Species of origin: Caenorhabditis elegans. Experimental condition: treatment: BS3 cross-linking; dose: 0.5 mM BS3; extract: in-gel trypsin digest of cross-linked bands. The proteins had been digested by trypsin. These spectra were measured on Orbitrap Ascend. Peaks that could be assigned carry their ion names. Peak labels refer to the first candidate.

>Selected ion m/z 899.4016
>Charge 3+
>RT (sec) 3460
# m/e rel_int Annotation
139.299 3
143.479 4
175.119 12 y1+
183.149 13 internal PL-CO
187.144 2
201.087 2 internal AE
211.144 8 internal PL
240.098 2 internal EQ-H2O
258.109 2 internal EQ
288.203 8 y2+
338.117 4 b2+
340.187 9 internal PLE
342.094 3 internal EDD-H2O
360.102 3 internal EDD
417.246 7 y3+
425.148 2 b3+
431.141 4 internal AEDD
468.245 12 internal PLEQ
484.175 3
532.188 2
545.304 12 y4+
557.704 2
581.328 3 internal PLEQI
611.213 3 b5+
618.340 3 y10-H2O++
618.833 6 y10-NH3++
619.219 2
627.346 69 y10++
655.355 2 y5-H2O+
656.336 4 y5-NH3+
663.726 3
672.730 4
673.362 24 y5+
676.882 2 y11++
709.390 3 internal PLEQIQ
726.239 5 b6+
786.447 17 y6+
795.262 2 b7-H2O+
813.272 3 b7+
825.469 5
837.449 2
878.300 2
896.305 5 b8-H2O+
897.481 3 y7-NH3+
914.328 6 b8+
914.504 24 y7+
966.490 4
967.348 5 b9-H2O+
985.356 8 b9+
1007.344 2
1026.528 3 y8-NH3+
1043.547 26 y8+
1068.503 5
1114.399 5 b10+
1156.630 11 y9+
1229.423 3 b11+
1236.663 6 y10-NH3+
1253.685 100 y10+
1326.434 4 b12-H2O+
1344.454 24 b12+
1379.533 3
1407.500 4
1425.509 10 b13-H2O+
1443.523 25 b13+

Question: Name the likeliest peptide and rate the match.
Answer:
* M[Oxidation]W[Trp->Kynurenin]SGEDSTAEDDVPLEQIQQEIR [probable]

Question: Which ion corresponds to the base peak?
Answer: Assignment for m/z 1253.685: y10+, i.e. the last 10 residues (PLEQIQQEIR), charge 1+.

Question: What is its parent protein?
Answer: Condensin complex subunit dpy-26 (dpy-26, G5EGE9), residues 610 to 632.